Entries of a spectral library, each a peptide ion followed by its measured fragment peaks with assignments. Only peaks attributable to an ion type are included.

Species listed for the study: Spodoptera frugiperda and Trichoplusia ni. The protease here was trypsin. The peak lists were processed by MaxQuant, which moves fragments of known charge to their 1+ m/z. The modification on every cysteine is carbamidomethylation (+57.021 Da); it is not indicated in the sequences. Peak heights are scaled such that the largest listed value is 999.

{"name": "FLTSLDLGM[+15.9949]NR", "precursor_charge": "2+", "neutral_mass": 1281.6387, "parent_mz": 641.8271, "MZ": [120.081, 158.092, 161.092, 171.077, 173.129, 175.119, 183.113, 187.144, 189.087, 197.129, 201.123, 215.139, 229.117, 233.165, 261.160, 272.135, 284.161, 289.162, 302.171, 316.148, 344.198, 362.208, 417.200, 429.221, 431.230, 493.218, 542.305, 606.303, 657.332, 721.330, 770.416, 834.414, 857.448, 921.448, 958.495, 1004.487, 1022.493, 1071.580], "ab": [999, 26, 60, 65, 52, 128, 23, 46, 75, 28, 72, 172, 40, 847, 397, 25, 103, 39, 28, 31, 42, 56, 34, 136, 37, 193, 311, 255, 302, 275, 135, 121, 267, 174, 542, 28, 259, 24], "assignment": ["immonium F", "y1-NH3", "internal TS-CO", "internal TS-H2O", "internal SL-CO", "y1", "internal SL-H2O", "internal LT-CO", "internal TS", "internal LT-H2O", "internal SL", "internal LT", "internal LD", "a2", "b2", "y2-NH3", "internal LTS-H2O", "y2", "internal LTS", "internal SLD", "b3-H2O", "b3", "internal TSLD", "y4-CH4SO", "b4-H2O", "y4", "y5-CH4SO", "y5", "y6-CH4SO", "y6", "y7-CH4SO", "y7", "y8-CH4SO", "y8", "y9-CH4SO", "y9-H2O", "y9", "y10-CH4SO"]}
How sure: almost certain, 99%

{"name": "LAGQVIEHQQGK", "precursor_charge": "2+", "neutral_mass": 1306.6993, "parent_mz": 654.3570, "MZ": [110.072, 129.103, 130.087, 147.113, 157.134, 185.129, 204.135, 242.150, 257.125, 285.156, 314.182, 315.166, 332.193, 352.198, 356.193, 370.207, 395.167, 442.240, 443.226, 452.250, 460.252, 508.254, 597.311, 708.339, 726.354, 839.435, 938.501, 1049.545, 1123.588, 1194.623], "ab": [273, 343, 112, 139, 789, 862, 326, 140, 513, 248, 116, 155, 197, 134, 200, 274, 120, 136, 286, 161, 229, 121, 480, 200, 508, 999, 562, 206, 457, 366], "assignment": ["immonium H", "y1-H2O", "y1-NH3", "y1", "a2", "b2", "y2", "b3", "internal AGQ", "internal GQV", "y3-H2O", "y3-NH3", "y3", "b4-H2O", "internal AGQV", "b4", "internal EHQ", "y4-H2O", "y4-NH3", "b5-NH3", "y4", "internal IEHQ", "y5", "y6-H2O", "y6", "y7", "y8", "y9-NH3", "y10", "y11"]}
How sure: almost certain, 99%

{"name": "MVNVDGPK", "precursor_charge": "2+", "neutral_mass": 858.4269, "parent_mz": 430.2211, "MZ": [129.102, 130.086, 147.113, 203.121, 226.154, 231.116, 244.165, 301.186, 398.203, 416.213, 515.282, 612.299, 629.323, 728.392], "ab": [419, 157, 282, 999, 83, 91, 216, 727, 61, 220, 102, 98, 459, 229], "assignment": ["y1-H2O", "y1-NH3", "y1", "a2", "y2-H2O", "b2", "y2", "y3", "y4-H2O", "y4", "y5", "y6-NH3", "y6", "y7"]}
How sure: almost certain, 99%